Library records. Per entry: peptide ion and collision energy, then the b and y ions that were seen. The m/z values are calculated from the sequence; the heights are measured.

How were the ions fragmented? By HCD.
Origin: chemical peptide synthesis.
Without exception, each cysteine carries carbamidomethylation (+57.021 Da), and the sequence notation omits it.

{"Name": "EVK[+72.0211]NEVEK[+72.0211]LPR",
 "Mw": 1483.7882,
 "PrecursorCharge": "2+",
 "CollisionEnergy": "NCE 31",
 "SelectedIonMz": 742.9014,
 "masses": [175.119,229.118,272.172,385.256,407.245,429.234,543.277,585.372,628.846,672.320,678.380,714.414,771.388,813.483,900.431,942.525,1056.568,1100.547,1213.631,1256.684],
 "heights": [320,193,999,408,9,256,179,438,121,160,13,787,37,629,3,476,994,4,21,265],
 "label": ["y(1)+","b(2)+","y(2)+","y(3)+","y(6)++","b(3)+","b(4)+","y(4)+","y(9)++","b(5)+","y(10)++","y(5)+","b(6)+","y(6)+","b(7)+","y(7)+","y(8)+","b(8)+","b(9)+","y(9)+"]}

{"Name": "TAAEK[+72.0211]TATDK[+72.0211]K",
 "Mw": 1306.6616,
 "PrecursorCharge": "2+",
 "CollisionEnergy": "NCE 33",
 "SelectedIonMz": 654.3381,
 "masses": [147.113,173.092,244.129,347.229,373.172,462.256,468.256,563.304,634.341,735.388,935.504,1064.547,1135.584],
 "heights": [999,614,376,392,81,103,111,196,176,471,275,207,296],
 "label": ["y(1)+","b(2)+","b(3)+","y(2)+","b(4)+","y(3)+","y(7)++","y(4)+","y(5)+","y(6)+","y(7)+","y(8)+","y(9)+"]}

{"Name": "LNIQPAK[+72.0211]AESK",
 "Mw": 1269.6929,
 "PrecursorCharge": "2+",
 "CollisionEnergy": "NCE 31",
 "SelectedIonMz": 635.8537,
 "masses": [147.113,228.134,234.145,341.218,353.193,363.187,401.719,419.245,434.225,465.748,469.277,522.290,634.341,705.378,802.430,930.489,1043.573,1124.595],
 "heights": [999,824,145,273,43,75,60,3,96,14,11,184,41,77,910,88,92,12],
 "label": ["y(1)+","b(2)+","y(2)+","b(3)+","y(6)++","y(3)+","y(7)++","b(7)++","y(4)+","y(8)++","b(4)+","y(9)++","y(5)+","y(6)+","y(7)+","y(8)+","y(9)+","b(10)+"]}

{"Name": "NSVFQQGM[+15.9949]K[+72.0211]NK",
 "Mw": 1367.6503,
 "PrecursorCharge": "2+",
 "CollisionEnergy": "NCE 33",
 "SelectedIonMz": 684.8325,
 "masses": [147.113,202.082,261.156,301.151,448.219,461.272,534.761,608.307,665.329,793.387,921.446,1068.514,1167.583],
 "heights": [187,805,151,999,104,304,50,67,570,390,310,664,89],
 "label": ["y(1)+","b(2)+","y(2)+","b(3)+","b(4)+","y(3)+","y(8)++","y(4)+","y(5)+","y(6)+","y(7)+","y(8)+","y(9)+"]}

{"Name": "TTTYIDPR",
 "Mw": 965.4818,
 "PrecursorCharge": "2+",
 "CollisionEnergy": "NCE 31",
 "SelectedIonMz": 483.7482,
 "masses": [175.119,203.103,250.645,272.172,304.150,332.177,387.199,433.224,500.283,663.346,695.325,764.394,865.441],
 "heights": [404,112,8,999,17,3,14,5,49,81,2,161,12],
 "label": ["y(1)+","b(2)+","y(4)++","y(2)+","b(3)+","y(5)++","y(3)+","y(7)++","y(4)+","y(5)+","b(6)+","y(6)+","y(7)+"]}

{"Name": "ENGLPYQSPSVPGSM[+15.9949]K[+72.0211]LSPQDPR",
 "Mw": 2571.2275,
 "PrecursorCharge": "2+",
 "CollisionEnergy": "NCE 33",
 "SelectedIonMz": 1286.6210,
 "masses": [175.119,244.093,272.172,511.251,1269.611],
 "heights": [739,469,999,755,812],
 "label": ["y(1)+","b(2)+","y(2)+","b(5)+","b(12)+"]}

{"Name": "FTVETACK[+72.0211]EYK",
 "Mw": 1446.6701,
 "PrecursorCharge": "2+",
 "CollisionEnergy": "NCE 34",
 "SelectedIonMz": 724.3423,
 "masses": [147.113,249.123,310.176,639.335],
 "heights": [999,338,150,115],
 "label": ["y(1)+","b(2)+","y(2)+","y(4)+"]}

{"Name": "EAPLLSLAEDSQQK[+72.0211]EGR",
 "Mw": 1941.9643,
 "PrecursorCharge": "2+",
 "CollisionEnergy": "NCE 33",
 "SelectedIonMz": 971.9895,
 "masses": [175.119,201.087,232.140,298.140,411.224,904.448,1019.475,1148.518,1219.555,1332.639,1419.671],
 "heights": [999,329,136,288,297,222,329,458,789,268,735],
 "label": ["y(1)+","b(2)+","y(2)+","b(3)+","b(4)+","y(7)+","y(8)+","y(9)+","y(10)+","y(11)+","y(12)+"]}